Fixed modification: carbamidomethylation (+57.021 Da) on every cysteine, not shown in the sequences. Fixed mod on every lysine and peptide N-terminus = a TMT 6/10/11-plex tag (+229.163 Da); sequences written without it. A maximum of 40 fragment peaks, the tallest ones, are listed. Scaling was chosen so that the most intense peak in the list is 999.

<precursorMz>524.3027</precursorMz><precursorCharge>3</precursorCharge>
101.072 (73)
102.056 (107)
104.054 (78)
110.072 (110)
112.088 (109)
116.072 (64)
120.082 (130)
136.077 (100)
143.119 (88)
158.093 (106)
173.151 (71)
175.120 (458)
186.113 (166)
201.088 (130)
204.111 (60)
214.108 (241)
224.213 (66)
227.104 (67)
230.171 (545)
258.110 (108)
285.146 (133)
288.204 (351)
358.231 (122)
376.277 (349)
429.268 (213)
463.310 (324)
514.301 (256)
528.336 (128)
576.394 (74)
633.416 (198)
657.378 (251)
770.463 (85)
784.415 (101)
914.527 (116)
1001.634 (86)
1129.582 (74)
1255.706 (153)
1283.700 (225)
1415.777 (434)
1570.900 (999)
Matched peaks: 175.120 is y1 +R | 288.204 is y2 +L | 514.301 is y4 +PE | 914.527 is y7 +LMR | 358.231 is b1 +Q | 429.268 is b2 +A | 528.336 is b3 +V | 657.378 is b4 +E | 770.463 is b5 +L | 1283.700 is b9 | 158.093 is y1-NH3 | 784.415 is y6-NH3 | 1255.706 is a9 | 1570.900 is precursor | 101.072 is immonium Q | 102.056 is immonium E | 104.054 is immonium M | 112.088 is immonium R-NH3 | 230.171 is tag ion
Candidate sequences:
- QAVELMRPELR, 99%
Mods: only the fixed ones
Formula: C65[13C]4H120N19[15N]O19S
Calculated monoisotopic mass: 1569.8864 Da
Precursor mass error: -0.1 ppm
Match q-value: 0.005
Measured neutral mass: 1569.886 Da
Order taken from the database: M6-R7, P8-E9

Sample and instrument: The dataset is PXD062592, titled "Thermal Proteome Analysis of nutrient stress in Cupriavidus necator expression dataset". Organism of origin: Cupriavidus necator H16. Conditions of this sample: strain: H16; material: cells. Proteolysis: trypsin. Instrument of acquisition: Q Exactive. Fragment peaks have been charge-reduced to 1+ wherever their charge could be determined.